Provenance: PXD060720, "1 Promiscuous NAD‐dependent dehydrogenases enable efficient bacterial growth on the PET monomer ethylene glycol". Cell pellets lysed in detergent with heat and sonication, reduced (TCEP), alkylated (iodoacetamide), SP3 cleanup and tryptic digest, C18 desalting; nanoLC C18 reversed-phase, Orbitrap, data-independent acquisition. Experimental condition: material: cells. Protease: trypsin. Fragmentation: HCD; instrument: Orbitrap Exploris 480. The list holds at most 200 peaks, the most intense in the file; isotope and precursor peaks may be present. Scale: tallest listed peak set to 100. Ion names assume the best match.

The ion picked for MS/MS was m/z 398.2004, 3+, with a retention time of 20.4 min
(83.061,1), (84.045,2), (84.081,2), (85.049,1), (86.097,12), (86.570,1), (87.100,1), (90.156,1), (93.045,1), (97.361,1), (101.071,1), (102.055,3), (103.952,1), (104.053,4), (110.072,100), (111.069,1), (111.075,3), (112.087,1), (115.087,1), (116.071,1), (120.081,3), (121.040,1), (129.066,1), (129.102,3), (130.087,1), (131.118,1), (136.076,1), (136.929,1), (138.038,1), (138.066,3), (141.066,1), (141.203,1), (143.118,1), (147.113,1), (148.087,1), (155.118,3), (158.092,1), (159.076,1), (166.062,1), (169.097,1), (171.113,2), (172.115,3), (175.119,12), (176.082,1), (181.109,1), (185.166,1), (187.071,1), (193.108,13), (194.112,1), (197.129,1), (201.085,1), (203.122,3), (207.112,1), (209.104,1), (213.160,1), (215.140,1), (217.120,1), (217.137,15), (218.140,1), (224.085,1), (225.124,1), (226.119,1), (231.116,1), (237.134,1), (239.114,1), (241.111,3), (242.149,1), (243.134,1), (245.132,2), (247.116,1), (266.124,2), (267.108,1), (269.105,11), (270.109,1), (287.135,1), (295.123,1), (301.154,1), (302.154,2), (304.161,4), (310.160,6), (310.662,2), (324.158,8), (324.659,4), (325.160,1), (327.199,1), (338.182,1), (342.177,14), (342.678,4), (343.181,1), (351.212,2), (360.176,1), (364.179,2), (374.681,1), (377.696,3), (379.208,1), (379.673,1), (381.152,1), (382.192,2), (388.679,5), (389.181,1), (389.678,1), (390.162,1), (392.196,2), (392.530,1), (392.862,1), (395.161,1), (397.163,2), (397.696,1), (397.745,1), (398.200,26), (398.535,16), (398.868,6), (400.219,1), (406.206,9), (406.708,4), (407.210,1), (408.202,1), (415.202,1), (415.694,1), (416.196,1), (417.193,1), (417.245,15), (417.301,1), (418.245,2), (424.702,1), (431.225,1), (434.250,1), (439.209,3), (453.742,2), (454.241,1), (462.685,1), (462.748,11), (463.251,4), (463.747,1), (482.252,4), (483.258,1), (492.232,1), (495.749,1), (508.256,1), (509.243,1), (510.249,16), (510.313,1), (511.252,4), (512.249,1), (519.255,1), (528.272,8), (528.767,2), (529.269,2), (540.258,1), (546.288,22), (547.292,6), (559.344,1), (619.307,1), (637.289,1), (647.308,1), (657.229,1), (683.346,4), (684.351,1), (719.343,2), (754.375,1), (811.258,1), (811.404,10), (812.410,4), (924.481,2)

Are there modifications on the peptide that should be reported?
None to report.

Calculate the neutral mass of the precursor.
It is 1191.579 Da, since (m/z − 1.00728) × 3 gives that value.

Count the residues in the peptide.
It has 10 residues.

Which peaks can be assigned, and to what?
175.119	y1
304.161	y2
417.245	y3
546.288	y4
683.346	y5
342.177	y5^2
377.696	y6^2
811.404	y7
406.206	y7^2
924.481	y8
462.748	y8^2
528.272	y9^2
269.105	b2
382.192	b3
439.209	b4
510.249	b5
647.308	b6
324.158	b6^2
388.679	b7^2
158.092	y1-NH3
287.135	y2-NH3
400.219	y3-NH3
453.742	y8-H2O^2
364.179	b3-H2O
379.673	b7-H2O^2
241.111	a2
482.252	a5
392.196	precursor-H2O^3
398.200	precursor^3
101.071	internal GA-CO
129.066	internal GA
143.118	internal IG-CO
171.113	internal IG
181.109	internal AH-CO
209.104	internal AH
215.140	internal EL-CO
217.137	internal MI-CO
225.124	internal EL-H2O
239.114	internal HE-CO
242.149	internal IGA
243.134	internal EL
245.132	internal MI
266.124	internal GAH
267.108	internal HE
302.154	internal MIG
379.208	internal IGAH
84.045	imm. E-H2O
86.097	imm. L/I
102.055	imm. E
104.053	imm. M
110.072	imm. H
112.087	imm. R-NH3
85.049	imm. E-H2O M+1
87.100	imm. L/I M+1
111.075	imm. H M+1
218.140	internal MI-CO M+1
270.109	b2 M+1
324.659	b6^2 M+1
325.160	b6^2 M+2
342.678	y5^2 M+1
343.181	y5^2 M+2
389.181	b7^2 M+1
392.530	precursor-H2O^3 M+1
392.862	precursor-H2O^3 M+2
398.535	precursor^3 M+1
398.868	precursor^3 M+2
406.708	y7^2 M+1
407.210	y7^2 M+2
418.245	y3 M+1
454.241	y8-H2O^2 M+1
463.251	y8^2 M+1
483.258	a5 M+1
511.252	b5 M+1
547.292	y4 M+1
684.351	y5 M+1
812.410	y7 M+1

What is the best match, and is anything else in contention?
HMIGAHELER 0.99

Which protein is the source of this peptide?
D-isomer specific 2-hydroxyacid dehydrogenase, NAD-binding protein (Pden_2196, A1B444), residues 214 to 223.